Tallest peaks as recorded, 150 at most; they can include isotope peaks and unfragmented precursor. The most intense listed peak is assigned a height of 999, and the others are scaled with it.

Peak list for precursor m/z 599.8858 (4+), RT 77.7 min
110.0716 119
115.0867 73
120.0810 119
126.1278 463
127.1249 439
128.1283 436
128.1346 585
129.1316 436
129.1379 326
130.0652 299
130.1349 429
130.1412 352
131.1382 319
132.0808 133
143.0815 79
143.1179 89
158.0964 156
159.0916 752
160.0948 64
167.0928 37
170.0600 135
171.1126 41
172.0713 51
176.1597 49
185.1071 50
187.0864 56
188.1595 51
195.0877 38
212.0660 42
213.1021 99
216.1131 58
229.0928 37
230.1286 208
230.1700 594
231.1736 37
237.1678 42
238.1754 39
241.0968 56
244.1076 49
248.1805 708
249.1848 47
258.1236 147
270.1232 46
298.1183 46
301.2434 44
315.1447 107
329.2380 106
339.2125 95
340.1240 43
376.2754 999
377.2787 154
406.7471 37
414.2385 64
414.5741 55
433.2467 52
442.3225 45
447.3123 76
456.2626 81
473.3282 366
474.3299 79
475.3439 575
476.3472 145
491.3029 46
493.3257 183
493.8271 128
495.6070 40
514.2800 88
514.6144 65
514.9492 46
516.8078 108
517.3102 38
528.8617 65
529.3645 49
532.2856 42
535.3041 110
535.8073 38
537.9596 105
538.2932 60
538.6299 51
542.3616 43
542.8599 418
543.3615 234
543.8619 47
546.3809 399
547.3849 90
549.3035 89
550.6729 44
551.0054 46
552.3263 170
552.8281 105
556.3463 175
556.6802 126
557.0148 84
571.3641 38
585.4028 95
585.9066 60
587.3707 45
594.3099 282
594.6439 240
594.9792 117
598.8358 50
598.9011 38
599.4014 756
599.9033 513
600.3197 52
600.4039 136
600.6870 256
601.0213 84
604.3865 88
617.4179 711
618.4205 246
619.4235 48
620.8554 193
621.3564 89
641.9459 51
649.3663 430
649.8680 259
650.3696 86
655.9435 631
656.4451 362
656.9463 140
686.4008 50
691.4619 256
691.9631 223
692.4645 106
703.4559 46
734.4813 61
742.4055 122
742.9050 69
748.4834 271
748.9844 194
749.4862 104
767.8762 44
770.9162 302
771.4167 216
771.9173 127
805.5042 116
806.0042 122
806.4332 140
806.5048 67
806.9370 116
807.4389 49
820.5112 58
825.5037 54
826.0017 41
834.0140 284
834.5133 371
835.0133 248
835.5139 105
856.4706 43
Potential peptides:
#1 (tmt)-VIE(cam)K(tmt)VLIANNGIAAVK(tmt) - 0.75
Marked peaks: 126.13 is reporter, 127.12 is reporter, 128.13 is reporter, 128.13 is reporter, 129.13 is reporter, 129.14 is reporter, 130.13 is reporter, 130.14 is reporter, 131.14 is reporter, 230.17 is cleaved tag, 231.17 is cleaved tag 13C, 238.18 is y2++, 301.24 is a1, 329.24 is b1, 376.28 is y1, 377.28 is y1 13C, 442.32 is b2, 475.34 is y2, 476.35 is y2 13C, 493.33 is b4++, 493.83 is b4++ 13C, 542.86 is b5++, 543.36 is b5++ 13C, 543.86 is b5++ 13C2, 546.38 is y3, 547.38 is y3 13C, 617.42 is y4, 618.42 is y4 13C, 619.42 is y4 13C2, 655.94 is b7++, 656.45 is b7++ 13C, 656.95 is b7++ 13C2, 691.46 is b8++, 691.96 is b8++ 13C, 692.46 is b8++ 13C2, 748.48 is b9++, 748.98 is b9++ 13C, 749.49 is b9++ 13C2, 805.50 is b10++, 806.00 is b10++ 13C, 806.50 is b10++ 13C2, 825.50 is b11-NH3++, 826.00 is b11-NH3++ 13C, 834.01 is b11++, 834.51 is b11++ 13C, 835.01 is b11++ 13C2, 835.51 is b11++ 13C3

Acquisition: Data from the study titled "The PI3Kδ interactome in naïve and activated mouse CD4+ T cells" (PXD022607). The biological material was derived from Mus musculus. Recorded for this sample: material: CD4+ T cell blasts; extract: streptavidin affinity purification; mixed: p110δ-AviTag vs control pull-down, unstimulated vs TCR-stimulated. Enzymatic digestion was performed using trypsin. Which instrument and fragmentation? Q Exactive Plus and HCD.